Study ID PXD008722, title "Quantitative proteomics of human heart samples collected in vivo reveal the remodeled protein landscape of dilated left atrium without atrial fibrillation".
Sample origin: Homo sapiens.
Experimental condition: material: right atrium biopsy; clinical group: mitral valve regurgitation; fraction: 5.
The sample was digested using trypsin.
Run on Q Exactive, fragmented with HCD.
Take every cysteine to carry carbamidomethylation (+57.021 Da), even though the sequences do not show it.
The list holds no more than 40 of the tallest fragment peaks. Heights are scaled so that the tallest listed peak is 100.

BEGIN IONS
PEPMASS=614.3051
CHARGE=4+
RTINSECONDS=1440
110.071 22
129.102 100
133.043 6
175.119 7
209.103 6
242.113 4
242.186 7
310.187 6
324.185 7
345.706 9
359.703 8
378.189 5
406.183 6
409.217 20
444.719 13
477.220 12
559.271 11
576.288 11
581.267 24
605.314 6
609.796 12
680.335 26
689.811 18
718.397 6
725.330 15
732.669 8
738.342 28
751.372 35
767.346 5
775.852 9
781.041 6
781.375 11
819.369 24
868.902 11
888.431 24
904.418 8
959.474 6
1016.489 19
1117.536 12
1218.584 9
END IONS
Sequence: LKGPNHAVSTACTTGAHAVGDSFR
Chance of being right: 99%
Mods: only the fixed ones
Chemical formula: C103H164N34O34S
Monoisotopic mass: 2453.1870 Da
Share of listed intensity explained: 72%
Backbone bonds with an ion: 18 of 23
Protein: 3-oxoacyl-[acyl-carrier-protein] synthase, mitochondrial (OXSM, Q9NWU1)
Protein positions: 198-221
Measured neutral mass: 2453.191 Da
Order not shown by the fragments: G3-H6, G20-D21, S22-F23
Annotation: 751.37 is y7 | 738.34 is y22(3+) | 680.34 is y6 | 819.37 is y16(2+) | 888.43 is y8 | 581.27 is y5 | 110.07 is immonium H | 409.22 is y3 | 1016.49 is y10 | 689.81 is y13(2+) | 725.33 is y14(2+) | 444.72 is y8(2+) | 1117.54 is y11 | 609.80 is y12(2+) | 559.27 is y11(2+) | 868.90 is y17(2+) | 781.38 is y23(3+)+i | 1218.58 is y12 | 775.85 is y15(2+) | 904.42 is y18(2+) | 359.70 is b7(2+) | 242.19 is b2 | 175.12 is y1 | 324.19 is b6(2+) | 781.04 is y23(3+) | 133.04 is immonium C(cam) | 209.10 is internal HA | 718.40 is b7 | 959.47 is y9 | 406.18 is internal GPNH | 767.35 is y15-NH3(2+)